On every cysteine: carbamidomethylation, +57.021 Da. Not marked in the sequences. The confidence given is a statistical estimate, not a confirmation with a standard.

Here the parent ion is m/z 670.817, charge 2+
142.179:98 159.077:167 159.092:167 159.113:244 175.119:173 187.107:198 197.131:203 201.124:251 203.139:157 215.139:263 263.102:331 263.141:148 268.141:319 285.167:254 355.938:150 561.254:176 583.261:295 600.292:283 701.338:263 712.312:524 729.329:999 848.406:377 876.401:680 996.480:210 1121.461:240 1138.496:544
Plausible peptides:
* QRWEEFFDAL (prob. 0.99)
Modified residues: none; Explained intensity: 70%; Protein's organism: Madurella mycetomatis; Specificity: one end was not made by the enzyme
Ions assigned: [(203.139, "y2"), (285.167, "b2"), (600.292, "b4"), (729.329, "b5"), (876.401, "b6"), (1138.496, "b8"), (268.141, "b2-NH3"), (583.261, "b4-NH3"), (712.312, "b5-NH3"), (1121.461, "b8-NH3"), (701.338, "a5"), (848.406, "a6"), (263.102, "int. FD"), (159.092, "immonium W")]

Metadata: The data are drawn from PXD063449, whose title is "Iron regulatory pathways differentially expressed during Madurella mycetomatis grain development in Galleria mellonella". Source organism: Madurella mycetomatis. Sample conditions: strain: MM55; material: mycelia; treatment: iron limitation; time: 7 days; medium: iron-deplete yeast nitrogen base with glucose and glutamine, pH 6.5; extract: SDS lysate, FASP tryptic digest. Cleaved with trypsin. Recorded with HCD fragmentation (instrument: Q Exactive).